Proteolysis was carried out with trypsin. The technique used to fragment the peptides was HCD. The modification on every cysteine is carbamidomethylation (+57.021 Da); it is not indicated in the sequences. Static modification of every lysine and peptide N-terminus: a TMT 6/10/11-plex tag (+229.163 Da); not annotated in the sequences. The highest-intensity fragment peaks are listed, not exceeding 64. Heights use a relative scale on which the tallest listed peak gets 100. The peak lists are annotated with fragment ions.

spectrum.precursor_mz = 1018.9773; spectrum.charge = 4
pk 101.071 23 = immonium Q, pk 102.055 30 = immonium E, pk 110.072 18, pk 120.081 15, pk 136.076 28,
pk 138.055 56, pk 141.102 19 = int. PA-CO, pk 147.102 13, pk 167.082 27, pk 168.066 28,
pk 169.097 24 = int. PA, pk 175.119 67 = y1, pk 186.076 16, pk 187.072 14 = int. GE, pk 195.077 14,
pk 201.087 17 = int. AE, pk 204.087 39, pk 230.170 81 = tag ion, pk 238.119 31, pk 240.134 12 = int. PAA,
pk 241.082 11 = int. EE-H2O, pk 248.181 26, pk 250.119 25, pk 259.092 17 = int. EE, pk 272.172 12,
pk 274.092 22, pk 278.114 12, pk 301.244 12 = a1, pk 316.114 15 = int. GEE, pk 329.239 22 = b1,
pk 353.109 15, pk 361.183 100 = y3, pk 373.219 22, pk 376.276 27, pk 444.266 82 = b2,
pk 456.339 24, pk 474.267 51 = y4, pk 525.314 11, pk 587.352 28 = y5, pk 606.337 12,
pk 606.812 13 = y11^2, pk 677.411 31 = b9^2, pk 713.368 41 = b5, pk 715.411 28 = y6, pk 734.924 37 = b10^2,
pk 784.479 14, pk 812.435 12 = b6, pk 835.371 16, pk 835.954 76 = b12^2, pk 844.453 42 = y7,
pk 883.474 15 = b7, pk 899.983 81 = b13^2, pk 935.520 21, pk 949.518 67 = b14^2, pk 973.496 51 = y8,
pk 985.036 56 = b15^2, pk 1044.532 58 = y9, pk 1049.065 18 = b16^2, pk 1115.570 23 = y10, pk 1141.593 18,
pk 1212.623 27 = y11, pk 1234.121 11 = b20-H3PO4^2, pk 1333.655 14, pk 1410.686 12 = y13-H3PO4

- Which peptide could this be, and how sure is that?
  * VDGPDVALKDSDQVAQS[Phospho]DGEES[Phospho]PAAEEQLLGER (confidence 0.99)

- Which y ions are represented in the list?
  y1, y3, y4, y5, y6, y7, y8, y9, y10 and y11.

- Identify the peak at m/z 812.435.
  The signal at m/z 812.435 corresponds to b6, namely the first 6 residues (VDGPDV), charge 1+.